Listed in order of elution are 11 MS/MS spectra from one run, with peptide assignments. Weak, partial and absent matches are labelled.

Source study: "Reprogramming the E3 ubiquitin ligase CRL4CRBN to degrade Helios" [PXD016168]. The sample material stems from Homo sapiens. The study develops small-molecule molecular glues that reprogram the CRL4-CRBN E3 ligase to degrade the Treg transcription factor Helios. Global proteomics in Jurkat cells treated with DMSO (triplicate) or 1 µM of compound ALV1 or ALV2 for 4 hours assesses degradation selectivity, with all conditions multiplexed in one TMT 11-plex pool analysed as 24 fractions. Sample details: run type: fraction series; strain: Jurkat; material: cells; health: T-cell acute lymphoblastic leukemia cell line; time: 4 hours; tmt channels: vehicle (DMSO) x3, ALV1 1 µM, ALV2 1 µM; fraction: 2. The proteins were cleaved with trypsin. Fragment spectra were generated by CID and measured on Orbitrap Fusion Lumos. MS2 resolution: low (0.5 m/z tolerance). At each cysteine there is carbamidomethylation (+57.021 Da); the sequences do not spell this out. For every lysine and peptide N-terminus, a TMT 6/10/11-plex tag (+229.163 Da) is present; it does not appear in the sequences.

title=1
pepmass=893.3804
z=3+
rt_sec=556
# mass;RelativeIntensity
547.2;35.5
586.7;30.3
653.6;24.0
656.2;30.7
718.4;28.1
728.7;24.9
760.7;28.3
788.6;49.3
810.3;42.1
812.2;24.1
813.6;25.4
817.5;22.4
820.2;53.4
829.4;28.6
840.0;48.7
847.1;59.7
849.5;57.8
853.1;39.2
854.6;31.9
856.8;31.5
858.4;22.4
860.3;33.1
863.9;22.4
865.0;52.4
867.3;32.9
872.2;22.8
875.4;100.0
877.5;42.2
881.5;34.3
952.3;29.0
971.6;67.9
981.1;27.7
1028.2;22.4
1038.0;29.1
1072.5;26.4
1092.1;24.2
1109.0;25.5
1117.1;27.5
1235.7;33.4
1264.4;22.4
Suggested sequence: no confident match

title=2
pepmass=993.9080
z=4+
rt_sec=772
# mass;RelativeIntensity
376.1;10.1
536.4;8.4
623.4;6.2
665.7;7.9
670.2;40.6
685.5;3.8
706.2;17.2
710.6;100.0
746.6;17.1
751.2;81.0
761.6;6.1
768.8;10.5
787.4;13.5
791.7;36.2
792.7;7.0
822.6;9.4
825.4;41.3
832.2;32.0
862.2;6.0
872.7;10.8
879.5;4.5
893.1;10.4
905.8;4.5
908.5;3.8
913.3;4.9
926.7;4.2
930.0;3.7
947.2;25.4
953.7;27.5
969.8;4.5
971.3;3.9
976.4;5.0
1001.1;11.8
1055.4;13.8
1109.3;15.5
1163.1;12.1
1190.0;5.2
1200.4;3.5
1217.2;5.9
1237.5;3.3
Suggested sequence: unknown

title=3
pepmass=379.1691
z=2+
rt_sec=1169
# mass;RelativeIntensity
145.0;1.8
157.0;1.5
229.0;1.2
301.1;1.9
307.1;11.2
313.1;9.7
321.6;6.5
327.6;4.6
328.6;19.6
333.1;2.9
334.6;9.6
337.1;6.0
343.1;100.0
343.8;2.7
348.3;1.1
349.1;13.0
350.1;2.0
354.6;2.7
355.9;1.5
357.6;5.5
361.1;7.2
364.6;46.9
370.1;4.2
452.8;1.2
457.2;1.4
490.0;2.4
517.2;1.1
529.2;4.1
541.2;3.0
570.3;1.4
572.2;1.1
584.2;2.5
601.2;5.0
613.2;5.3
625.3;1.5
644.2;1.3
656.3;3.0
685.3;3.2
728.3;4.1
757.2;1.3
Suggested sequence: unassigned

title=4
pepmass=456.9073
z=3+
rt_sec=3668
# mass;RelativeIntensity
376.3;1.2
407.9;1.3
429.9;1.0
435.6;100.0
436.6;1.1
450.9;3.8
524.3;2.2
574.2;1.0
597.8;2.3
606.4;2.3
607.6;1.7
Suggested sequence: unidentified

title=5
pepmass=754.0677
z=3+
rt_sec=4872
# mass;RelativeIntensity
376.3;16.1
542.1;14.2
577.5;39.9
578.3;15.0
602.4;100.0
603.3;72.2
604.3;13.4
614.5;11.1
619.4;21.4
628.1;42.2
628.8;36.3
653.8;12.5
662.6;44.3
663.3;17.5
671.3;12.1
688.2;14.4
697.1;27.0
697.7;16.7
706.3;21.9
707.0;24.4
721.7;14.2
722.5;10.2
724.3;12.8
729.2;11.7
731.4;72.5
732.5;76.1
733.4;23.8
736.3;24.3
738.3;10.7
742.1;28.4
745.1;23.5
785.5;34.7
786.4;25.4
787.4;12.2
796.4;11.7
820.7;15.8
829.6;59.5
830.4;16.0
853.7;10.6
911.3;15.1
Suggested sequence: no peptide assigned

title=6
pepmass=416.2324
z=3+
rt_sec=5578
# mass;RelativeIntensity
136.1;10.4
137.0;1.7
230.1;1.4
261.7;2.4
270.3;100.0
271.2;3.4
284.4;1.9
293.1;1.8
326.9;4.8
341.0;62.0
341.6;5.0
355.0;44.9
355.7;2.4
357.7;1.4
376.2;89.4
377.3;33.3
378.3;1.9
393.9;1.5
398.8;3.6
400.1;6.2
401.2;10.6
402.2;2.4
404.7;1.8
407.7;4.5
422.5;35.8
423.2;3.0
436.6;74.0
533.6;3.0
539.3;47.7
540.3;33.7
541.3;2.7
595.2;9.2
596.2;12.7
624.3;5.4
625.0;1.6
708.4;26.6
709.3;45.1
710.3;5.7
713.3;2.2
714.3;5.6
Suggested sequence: unknown

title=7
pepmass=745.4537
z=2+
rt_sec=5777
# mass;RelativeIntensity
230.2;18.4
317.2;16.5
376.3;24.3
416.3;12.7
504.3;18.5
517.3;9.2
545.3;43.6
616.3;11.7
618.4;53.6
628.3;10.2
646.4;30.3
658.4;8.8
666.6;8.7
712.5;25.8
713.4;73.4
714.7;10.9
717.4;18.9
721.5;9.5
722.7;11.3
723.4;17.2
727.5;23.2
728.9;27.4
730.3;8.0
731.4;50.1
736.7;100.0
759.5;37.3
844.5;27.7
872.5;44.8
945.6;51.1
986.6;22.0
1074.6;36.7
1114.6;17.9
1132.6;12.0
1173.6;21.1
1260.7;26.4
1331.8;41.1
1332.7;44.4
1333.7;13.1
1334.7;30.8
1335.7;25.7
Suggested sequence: SVETLLNQK
Match confidence: 99%
Peak identities:
317.2: b1
376.3: y1
416.3: b2
504.3: y2
517.3: a3
545.3: b3
618.4: y3
628.3: b4-18
646.4: b4
731.4: y4
736.7: prec-18^2
759.5: b5
844.5: y5
872.5: b6
945.6: y6
986.6: b7
1074.6: y7
1114.6: b8
1173.6: y8

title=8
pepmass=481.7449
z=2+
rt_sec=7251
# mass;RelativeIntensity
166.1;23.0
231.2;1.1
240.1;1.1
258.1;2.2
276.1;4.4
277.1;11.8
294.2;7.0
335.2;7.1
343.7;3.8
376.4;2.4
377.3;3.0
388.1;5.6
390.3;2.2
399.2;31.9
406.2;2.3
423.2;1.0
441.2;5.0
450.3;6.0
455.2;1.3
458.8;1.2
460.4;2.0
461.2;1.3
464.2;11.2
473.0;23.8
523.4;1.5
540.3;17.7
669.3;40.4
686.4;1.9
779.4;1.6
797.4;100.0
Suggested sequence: unidentified

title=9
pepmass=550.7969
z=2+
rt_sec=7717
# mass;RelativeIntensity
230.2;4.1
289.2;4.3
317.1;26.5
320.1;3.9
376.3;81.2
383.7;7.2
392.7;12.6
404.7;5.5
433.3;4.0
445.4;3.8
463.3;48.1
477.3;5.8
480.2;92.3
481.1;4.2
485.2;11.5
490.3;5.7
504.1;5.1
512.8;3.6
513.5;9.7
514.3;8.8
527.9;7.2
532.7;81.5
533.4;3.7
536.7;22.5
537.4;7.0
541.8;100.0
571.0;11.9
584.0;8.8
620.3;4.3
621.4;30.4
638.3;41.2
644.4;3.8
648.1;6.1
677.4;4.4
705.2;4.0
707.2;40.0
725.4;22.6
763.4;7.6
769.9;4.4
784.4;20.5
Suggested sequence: unassigned

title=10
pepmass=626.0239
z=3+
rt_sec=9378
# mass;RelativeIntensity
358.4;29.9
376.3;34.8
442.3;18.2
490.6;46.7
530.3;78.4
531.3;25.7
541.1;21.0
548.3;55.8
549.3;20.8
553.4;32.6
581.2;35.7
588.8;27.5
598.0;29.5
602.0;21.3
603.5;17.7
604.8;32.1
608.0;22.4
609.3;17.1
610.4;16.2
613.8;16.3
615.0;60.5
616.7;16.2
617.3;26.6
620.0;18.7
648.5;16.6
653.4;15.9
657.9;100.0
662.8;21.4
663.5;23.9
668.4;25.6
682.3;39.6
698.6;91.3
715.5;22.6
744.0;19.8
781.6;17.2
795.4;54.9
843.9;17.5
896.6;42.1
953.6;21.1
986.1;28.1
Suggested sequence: unknown

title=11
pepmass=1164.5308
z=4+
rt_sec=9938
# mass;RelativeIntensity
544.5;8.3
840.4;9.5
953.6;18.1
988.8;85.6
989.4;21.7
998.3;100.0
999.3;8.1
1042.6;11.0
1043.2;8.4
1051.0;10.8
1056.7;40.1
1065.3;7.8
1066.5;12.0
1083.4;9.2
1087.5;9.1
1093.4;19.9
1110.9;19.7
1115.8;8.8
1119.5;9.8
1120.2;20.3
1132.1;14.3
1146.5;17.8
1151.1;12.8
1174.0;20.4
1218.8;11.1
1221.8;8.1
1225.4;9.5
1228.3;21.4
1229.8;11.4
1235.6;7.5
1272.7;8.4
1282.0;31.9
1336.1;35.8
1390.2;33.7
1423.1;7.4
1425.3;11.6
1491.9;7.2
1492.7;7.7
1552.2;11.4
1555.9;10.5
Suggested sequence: no reliable match